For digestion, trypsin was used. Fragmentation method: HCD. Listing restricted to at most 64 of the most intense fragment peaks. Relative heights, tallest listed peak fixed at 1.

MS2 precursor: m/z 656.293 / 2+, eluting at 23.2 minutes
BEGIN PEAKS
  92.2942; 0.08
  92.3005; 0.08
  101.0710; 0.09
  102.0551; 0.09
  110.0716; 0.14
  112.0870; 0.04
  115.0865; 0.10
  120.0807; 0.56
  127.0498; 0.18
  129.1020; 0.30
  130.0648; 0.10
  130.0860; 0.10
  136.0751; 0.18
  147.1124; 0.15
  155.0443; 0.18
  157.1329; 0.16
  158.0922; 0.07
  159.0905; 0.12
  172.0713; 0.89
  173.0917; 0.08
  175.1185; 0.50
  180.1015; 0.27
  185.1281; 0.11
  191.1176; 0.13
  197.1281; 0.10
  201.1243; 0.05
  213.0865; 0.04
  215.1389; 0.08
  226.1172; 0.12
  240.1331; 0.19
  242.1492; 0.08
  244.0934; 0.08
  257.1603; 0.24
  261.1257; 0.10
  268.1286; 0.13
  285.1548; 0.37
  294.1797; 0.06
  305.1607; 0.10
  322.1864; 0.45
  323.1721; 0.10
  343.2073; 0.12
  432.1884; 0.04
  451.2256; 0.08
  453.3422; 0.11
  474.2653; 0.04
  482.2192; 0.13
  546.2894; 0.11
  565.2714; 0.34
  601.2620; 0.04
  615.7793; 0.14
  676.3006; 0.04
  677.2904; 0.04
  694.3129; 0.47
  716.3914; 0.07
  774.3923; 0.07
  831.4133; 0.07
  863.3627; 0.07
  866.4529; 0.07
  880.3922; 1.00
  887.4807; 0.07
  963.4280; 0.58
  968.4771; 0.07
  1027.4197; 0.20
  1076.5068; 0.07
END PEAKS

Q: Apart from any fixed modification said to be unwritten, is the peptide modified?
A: Yes, record oxidation on M4.

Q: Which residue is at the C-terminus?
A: Arginine (R)

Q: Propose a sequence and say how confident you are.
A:
1) GNIM[Oxidation]WENEFR [99%]

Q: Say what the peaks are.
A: imm E = 102.0551 | imm R-NH3 = 112.0870 | imm F = 120.0807 | b2-NH3 = 155.0443 | y1-NH3 = 158.0922 | imm W = 159.0905 | b2 = 172.0713 | y1 = 175.1185 | internal EN = 244.0934 | a3 = 257.1603 | internal IM[Oxidation] = 261.1257 | b3-NH3 = 268.1286 | b3 = 285.1548 | y2-NH3 = 305.1607 | y2 = 322.1864 | b4 = 432.1884 | y3 = 451.2256 | y4 = 565.2714 | y5-H2O = 676.3006 | y5-NH3 = 677.2904 | y5 = 694.3129 | y6-NH3 = 863.3627 | y6 = 880.3922 | y7-CH4SO = 963.4280 | y7 = 1027.4197 | y8-CH4SO = 1076.5068